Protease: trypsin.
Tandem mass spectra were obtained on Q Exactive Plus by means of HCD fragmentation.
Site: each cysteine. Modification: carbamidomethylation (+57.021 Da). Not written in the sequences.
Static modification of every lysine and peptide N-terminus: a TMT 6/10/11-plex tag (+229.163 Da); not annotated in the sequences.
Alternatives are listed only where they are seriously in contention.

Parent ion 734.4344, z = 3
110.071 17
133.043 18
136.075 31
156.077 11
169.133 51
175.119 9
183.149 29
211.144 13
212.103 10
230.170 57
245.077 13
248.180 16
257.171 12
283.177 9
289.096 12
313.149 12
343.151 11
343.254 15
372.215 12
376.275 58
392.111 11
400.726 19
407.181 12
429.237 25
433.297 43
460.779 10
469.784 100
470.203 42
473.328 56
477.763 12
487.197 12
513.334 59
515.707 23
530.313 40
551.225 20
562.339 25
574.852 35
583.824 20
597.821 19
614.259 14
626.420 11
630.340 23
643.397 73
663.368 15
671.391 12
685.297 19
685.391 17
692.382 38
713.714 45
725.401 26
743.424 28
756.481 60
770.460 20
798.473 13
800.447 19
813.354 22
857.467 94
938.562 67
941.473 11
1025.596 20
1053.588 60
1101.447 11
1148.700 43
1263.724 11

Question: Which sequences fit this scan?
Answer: NTGAGIGGPVPLPTNIHK
Match probability: 0.99

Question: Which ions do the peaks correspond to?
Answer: 110.071: immonium H, 212.103: internal GGP, 230.170: whole tag, 257.171: y2(2+), 313.149: internal PTN, 376.275: y1, 460.779: y6-18(2+), 469.784: y6(2+), 513.334: y2, 574.852: y8(2+), 626.420: y3, 630.340: b5, 743.424: b6, 800.447: b7, 857.467: b8, 938.562: y6, 1025.596: a10, 1053.588: b10, 1148.700: y8, 1263.724: b12

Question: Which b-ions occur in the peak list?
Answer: b5, b6, b7, b8, b10 and b12.

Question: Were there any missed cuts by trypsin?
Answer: Count: 0.